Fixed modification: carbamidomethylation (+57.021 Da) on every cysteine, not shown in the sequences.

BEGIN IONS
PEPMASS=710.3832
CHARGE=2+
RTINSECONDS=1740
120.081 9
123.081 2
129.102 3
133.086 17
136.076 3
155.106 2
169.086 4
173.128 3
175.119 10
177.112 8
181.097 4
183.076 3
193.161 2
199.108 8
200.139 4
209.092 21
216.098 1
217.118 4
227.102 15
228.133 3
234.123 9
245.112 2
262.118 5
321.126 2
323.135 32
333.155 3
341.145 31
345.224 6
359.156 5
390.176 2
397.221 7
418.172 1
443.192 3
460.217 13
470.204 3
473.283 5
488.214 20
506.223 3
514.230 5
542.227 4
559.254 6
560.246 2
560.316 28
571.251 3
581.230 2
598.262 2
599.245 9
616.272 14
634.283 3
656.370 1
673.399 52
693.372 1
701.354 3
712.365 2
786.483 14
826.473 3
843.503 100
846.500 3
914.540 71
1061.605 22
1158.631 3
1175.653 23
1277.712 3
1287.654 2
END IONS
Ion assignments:
- Imm-F, 120.081
- y1, 175.119
- int(TN), 216.098
- a2, 217.118
- b2-H2O, 227.102
- int(NF-CO), 234.123
- b2, 245.112
- int(NF), 262.118
- int(NFA), 333.155
- b3-H2O, 341.145
- y3, 345.224
- b3, 359.156
- int(NFAG), 390.176
- y4, 473.283
- b4-H2O, 488.214
- b4, 506.223
- b5-H2O, 559.254
- y5, 560.316
- b6-H2O, 616.272
- b6, 634.283
- y6-NH3, 656.370
- y6, 673.399
- y7, 786.483
- y8-NH3, 826.473
- y8, 843.503
- y9, 914.540
- y10, 1061.605
- y11-NH3, 1158.631
- y11, 1175.653
What it could be:
#1 (+42.01)-TTNFAGILSQGLR - 99%
Modifications: acetylation on the N-terminus | Molecular formula: C62H102N18O20 | Explained intensity: 72% | From protein: Poly [ADP-ribose] polymerase 1 (PARP1, P09874) | Organism: Homo sapiens | Precursor neutral mass: 1418.752 Da

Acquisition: The sample material stems from Homo sapiens. Protease used: trypsin. Fragmentation type: HCD.